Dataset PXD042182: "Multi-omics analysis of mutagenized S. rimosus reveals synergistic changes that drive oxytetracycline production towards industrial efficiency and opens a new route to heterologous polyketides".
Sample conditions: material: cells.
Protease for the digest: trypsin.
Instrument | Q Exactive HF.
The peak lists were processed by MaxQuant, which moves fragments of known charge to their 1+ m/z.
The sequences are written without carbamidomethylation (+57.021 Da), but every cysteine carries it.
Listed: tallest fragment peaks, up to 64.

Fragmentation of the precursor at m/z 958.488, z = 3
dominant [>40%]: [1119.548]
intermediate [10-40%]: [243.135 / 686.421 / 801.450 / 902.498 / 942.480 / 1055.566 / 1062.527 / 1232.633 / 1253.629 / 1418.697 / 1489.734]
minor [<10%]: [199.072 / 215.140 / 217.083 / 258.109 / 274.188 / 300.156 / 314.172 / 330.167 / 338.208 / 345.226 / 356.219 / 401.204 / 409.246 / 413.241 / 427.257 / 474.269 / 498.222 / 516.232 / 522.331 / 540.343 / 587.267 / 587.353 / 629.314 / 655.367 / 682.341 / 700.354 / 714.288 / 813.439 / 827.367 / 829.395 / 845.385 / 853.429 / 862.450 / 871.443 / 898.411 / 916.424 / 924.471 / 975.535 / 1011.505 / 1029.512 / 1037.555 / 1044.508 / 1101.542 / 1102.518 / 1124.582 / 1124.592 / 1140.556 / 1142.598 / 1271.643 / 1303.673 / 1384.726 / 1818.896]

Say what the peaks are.
int DT-H2O at 199.07 | a2+ at 215.14 | int DT at 217.08 | b2+ at 243.14 | int ADA at 258.11 | y2+ at 274.19 | int ALD at 300.16 | int EIA at 314.17 | int LDT at 330.17 | b3-H2O+ at 338.21 | y3+ at 345.23 | b3+ at 356.22 | int ALDT at 401.20 | b4-H2O+ at 409.25 | int LALD at 413.24 | b4+ at 427.26 | y4+ at 474.27 | b5-H2O+ at 522.33 | b5+ at 540.34 | y5+ at 587.35 | b6+ at 655.37 | y6+ at 686.42 | y7+ at 801.45 | b8-H2O+ at 853.43 | b8+ at 871.44 | y8+ at 902.50 | b9-H2O+ at 924.47 | b9+ at 942.48 | b10-H2O+ at 1037.56 | y9-H2O+ at 1044.51 | b10+ at 1055.57 | y9+ at 1062.53 | y10-H2O+ at 1101.54 | y10-NH3+ at 1102.52 | y10+ at 1119.55 | b11-H2O+ at 1124.58 | b11+ at 1142.60 | y11+ at 1232.63 | b12-H2O+ at 1253.63 | b12+ at 1271.64 | y12+ at 1303.67 | b13+ at 1384.73 | y13+ at 1418.70 | y14+ at 1489.73 | y17+ at 1818.90

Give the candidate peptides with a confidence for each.
* ELLALDTDALSEIADALGCTDVLEAVR (confidence 99%)

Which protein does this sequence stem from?
tRNA adenosine deaminase-associated protein (SRIMR7_18405, A0ABY3Z6Q4), residues 153 to 179.

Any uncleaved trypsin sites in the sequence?
No missed sites.